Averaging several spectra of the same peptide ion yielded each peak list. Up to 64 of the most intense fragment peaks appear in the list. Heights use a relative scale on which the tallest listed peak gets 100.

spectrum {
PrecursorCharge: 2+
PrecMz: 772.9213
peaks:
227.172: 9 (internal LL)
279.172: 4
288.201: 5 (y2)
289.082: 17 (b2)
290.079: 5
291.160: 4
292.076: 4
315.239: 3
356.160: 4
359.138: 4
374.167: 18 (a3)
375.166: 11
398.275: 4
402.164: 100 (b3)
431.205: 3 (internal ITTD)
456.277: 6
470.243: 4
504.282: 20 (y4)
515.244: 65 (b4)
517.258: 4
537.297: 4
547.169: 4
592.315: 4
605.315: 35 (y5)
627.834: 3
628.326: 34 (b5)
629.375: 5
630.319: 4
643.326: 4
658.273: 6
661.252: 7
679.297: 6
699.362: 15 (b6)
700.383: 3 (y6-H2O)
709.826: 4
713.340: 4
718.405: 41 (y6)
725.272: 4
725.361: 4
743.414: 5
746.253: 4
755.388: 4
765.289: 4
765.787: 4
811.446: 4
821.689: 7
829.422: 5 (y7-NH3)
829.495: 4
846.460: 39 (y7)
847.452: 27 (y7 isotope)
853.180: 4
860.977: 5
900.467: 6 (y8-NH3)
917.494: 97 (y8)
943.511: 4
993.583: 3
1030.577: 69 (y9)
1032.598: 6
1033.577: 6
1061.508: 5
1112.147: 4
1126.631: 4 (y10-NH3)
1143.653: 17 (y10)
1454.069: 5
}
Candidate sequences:
  (+42.01)-MDLLIAQITTDLR, 99%
Bonds covered: 9 of 12
Order not shown by the fragments: M1-D2, T10-D11, L12-R13

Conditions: Sample source (organism): Zea mays. Fragmentation by CID.